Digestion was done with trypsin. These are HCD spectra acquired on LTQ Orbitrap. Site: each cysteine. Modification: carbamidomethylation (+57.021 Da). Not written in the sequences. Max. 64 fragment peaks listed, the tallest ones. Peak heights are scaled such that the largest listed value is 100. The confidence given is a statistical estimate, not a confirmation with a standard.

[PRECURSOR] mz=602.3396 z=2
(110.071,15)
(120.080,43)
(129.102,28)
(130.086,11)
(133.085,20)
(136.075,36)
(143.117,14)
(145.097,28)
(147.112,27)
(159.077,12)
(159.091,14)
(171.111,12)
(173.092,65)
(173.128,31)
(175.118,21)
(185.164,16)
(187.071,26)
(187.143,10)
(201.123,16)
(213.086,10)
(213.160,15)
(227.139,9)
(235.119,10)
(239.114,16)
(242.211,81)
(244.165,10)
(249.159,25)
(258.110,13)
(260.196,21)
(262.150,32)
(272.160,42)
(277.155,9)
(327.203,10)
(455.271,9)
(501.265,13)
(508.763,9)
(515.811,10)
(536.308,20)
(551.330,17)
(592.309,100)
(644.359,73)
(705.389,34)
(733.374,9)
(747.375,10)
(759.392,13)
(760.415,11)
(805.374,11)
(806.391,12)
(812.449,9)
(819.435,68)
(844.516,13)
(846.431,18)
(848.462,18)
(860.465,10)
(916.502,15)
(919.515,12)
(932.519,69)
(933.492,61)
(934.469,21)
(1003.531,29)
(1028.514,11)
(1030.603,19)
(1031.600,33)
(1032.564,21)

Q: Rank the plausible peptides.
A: TAVLNLPYGGAK
Reliability: 0.99

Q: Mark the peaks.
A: y6 592.309, y9 932.519, y8 819.435, b2 173.092, b3 272.160, imm. Y 136.075, y7 705.389, y1-H2O 129.102, a2 145.097, y1 147.112, y2-NH3 201.123, y1-NH3 130.086, a3 244.165, int(VLN) 327.203

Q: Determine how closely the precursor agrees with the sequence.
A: The error is -1.1 ppm, given a calculated m/z of 602.3402.

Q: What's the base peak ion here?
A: Ion: y6. m/z: 592.309. Corresponds to the last 6 residues (PYGGAK), charge 1+.

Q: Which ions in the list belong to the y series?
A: y1, y6, y7, y8 and y9.

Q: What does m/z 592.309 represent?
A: m/z: 592.309 | Ion: y6 | Description: the last 6 residues (PYGGAK), charge 1+